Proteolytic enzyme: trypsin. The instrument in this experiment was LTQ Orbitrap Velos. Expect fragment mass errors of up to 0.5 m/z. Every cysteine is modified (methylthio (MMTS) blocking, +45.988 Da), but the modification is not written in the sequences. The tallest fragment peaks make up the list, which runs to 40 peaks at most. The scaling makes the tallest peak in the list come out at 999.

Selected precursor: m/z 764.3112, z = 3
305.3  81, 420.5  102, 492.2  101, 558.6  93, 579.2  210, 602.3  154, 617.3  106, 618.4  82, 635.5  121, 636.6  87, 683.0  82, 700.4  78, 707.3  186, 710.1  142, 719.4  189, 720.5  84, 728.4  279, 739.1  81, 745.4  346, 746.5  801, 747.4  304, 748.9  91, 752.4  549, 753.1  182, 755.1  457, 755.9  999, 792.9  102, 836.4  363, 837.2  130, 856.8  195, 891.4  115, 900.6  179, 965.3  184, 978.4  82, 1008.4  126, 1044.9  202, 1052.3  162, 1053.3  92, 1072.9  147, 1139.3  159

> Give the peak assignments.
y7 836.4, b15(2+) 728.4, y5 579.2, y20(2+) 1044.9, b17(2+) 856.8, b15-H2O(2+) 719.4, y6 707.3, y8 965.3, b18(2+) 900.6, y9 1052.3, y10 1139.3, b21(2+) 1072.9, y7+i 837.2, b20(2+) 1008.4, b9 or b18-H2O(2+) 891.4, b16(2+) 792.9, y4 492.2, y9+i 1053.3, b10 978.4

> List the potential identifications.
MAADRDGSSSSSSSEEQSSEEK
Probability correct: 0.99